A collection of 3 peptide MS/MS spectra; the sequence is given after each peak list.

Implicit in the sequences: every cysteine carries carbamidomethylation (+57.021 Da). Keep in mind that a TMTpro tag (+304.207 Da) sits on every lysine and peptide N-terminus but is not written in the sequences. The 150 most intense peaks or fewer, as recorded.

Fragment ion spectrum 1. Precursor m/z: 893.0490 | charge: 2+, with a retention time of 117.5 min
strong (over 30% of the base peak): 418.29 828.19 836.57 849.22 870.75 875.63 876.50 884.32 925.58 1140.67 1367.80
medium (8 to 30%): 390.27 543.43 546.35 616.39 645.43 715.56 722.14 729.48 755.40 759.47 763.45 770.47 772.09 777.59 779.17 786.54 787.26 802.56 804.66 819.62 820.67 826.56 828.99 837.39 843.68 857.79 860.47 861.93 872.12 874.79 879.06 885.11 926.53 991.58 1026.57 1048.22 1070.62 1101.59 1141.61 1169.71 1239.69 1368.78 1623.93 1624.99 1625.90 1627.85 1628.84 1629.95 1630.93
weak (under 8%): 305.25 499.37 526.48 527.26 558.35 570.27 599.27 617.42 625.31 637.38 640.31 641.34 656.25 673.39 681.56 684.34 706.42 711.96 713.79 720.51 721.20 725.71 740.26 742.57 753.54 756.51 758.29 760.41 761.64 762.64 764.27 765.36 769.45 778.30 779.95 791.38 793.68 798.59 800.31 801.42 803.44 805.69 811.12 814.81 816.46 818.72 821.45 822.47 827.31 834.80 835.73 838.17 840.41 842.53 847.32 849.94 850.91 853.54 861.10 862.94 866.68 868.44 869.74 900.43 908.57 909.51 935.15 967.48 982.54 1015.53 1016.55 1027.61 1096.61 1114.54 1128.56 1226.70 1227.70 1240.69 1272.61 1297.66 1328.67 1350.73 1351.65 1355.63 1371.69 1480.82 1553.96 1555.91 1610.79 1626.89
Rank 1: LQVNTPLVGASLLR
How sure: firm
Lower-ranked matches: n/a
Modifications: only the fixed ones | Precursor mass error: -0.6 ppm | Matched intensity: 28% | Taxon: Homo sapiens | Stretches of unproven order: P6-L7, A10-R14
Fragment matches: 884.32: precursor-H2O++; 925.58: y9; 1140.67: y11; 1367.80: y13; 418.29: b1; 860.47: b5; 546.35: b2; 1239.69: y12; 616.39: y6; 759.47: b4; 1169.71: b8; 926.53: y9 M+1; 645.43: b3; 1368.78: y13 M+1; 1026.57: y10; 715.56: y7; 1141.61: y11 M+1; 390.27: a1; 1070.62: b7; 1350.73: y13-NH3; 1480.82: b12-NH3; 1240.69: y12 M+1; 908.57: y9-NH3; 1027.61: y10 M+1; 760.41: b4 M+1; 1351.65: y13-NH3 M+1; 842.53: b5-H2O; 1226.70: b9

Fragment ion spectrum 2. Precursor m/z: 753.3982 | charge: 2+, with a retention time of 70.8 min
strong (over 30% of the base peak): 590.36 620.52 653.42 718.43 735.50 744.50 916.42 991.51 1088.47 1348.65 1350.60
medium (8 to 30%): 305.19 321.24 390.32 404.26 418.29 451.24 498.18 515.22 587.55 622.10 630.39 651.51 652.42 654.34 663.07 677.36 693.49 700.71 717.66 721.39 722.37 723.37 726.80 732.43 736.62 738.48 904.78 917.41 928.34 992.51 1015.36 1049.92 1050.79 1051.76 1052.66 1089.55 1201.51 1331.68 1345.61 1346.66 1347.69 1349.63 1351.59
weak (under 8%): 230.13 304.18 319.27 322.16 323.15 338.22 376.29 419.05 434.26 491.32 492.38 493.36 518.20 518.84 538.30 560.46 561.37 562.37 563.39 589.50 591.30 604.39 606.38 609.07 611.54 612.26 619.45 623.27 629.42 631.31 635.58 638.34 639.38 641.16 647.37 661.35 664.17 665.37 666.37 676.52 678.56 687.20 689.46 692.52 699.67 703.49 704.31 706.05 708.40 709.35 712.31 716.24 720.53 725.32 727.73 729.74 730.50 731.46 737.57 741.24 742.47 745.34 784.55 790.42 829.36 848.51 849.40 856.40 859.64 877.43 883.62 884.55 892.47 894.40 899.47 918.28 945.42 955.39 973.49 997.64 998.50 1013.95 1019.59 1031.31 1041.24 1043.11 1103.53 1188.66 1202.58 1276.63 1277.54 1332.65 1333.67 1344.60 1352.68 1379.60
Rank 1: LGDSLSNPNER
How sure: firm
Lower-ranked matches: n/a
Modifications: only the fixed ones | Precursor mass error: +0.8 ppm | Matched intensity: 26% | Taxon: Homo sapiens | Stretches of unproven order: G2-D3, P8-N9
Fragment matches: 916.42: y8; 590.36: b3; 744.50: precursor-H2O++; 1088.47: y10; 991.51: b7; 418.29: b1; 515.22: y4; 917.41: y8 M+1; 1089.55: y10 M+1; 1331.68: b10; 390.32: a1; 677.36: b4; 992.51: b7 M+1; 498.18: y4-NH3; 716.24: y6; 877.43: b6; 790.42: b5; 591.30: b3 M+1; 829.36: y7; 612.26: y5-NH3; 973.49: b7-H2O; 678.56: b4 M+1; 1332.65: b10 M+1; 304.18: y2

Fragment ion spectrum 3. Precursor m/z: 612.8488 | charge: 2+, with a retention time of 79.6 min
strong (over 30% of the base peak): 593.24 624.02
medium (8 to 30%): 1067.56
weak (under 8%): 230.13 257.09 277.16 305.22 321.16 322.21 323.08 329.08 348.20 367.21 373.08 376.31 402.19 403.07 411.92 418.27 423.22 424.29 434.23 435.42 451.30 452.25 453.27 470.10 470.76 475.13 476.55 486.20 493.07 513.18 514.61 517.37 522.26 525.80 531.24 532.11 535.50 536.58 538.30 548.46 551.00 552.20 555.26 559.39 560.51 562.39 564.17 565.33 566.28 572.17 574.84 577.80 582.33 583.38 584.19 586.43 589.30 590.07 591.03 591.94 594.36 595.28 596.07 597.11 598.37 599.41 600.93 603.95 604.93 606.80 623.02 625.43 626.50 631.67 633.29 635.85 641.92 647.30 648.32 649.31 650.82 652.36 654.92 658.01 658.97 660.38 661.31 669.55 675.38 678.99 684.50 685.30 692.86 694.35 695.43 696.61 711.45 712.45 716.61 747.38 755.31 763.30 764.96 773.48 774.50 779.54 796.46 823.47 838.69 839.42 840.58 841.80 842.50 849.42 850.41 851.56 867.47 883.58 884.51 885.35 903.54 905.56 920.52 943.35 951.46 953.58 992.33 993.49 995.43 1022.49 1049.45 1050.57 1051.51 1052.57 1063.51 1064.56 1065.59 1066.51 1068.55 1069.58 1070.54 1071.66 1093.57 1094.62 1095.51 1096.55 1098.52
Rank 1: FIEEQVR
How sure: good
Lower-ranked matches: n/a
Modifications: only the fixed ones | Precursor mass error: -0.4 ppm | Matched intensity: 7% | Taxon: Homo sapiens | Stretches of unproven order: I2-E3, Q5-V6
Fragment matches: 694.35: b3; 823.47: b4; 452.25: b1; 603.95: precursor-H2O++; 531.24: y4; 1050.57: b6; 532.11: y4 M+1; 1051.51: b6 M+1; 695.43: b3 M+1; 453.27: b1 M+1

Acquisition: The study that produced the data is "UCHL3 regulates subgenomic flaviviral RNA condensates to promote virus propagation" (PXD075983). organism=Homo sapiens. The study asks which host proteins associate with Zika virus subgenomic flaviviral RNA (sfRNA) during infection. HEK293 cells expressing a BoxB-tagged sfRNA or a control RNA motif together with the BASU biotin ligase were infected with Zika virus or mock-infected, and biotinylated proteins were captured on streptavidin and quantified by isobaric-labelled LC-MS/MS. Experimental condition: strain: HEK293; material: streptavidin pulldown of cell lysate; extract: biotinylated proteins (BASU proximity labelling, streptavidin enrichment); mixed conditions: ZIKV sfRNA-BoxB or control RNA motif, Zika virus or mock infection. The peptides come from proteins digested with trypsin. For these measurements the instrument was Q Exactive HF and fragmentation was done by CID. Fragment m/z values are accurate only to about 0.5.